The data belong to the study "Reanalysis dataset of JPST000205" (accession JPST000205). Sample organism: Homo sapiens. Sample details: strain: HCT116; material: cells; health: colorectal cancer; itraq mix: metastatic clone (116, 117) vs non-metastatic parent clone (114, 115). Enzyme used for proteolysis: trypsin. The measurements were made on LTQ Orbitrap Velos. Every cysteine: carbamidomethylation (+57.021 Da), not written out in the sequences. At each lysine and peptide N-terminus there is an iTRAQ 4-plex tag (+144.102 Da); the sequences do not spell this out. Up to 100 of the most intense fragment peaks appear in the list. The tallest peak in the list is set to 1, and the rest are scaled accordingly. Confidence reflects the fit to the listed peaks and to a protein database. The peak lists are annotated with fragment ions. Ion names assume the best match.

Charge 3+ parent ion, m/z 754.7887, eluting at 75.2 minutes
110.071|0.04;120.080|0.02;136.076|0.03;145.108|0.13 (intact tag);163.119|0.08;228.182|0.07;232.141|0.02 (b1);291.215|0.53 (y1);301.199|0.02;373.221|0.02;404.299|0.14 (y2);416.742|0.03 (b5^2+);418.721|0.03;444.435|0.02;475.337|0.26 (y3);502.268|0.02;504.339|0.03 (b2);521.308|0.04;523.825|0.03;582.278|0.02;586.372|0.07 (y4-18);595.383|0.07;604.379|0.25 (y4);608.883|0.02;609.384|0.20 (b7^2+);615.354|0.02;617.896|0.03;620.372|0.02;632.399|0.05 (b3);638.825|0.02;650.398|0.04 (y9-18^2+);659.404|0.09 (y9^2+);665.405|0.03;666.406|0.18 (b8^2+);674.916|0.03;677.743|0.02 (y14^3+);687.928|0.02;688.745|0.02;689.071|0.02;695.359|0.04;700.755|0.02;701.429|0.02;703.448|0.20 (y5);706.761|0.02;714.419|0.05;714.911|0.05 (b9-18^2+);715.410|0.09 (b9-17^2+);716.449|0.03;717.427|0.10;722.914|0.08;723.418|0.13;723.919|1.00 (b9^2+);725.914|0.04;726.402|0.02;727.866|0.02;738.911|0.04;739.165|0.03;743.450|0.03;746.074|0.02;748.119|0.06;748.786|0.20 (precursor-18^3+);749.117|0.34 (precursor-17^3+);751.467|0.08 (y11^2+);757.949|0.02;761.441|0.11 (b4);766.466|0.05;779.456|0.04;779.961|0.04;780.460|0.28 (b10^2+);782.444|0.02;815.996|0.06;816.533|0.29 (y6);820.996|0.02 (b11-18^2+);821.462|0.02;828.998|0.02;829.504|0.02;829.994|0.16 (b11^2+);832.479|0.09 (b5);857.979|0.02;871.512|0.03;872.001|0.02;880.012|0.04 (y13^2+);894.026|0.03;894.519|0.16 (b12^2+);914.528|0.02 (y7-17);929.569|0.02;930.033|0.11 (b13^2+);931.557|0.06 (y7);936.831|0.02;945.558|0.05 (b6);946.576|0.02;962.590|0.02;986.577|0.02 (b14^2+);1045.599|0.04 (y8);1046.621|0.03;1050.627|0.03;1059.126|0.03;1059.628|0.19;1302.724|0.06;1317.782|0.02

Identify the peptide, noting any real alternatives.
SKQEALKNDLVEALK
Estimated probability: 99%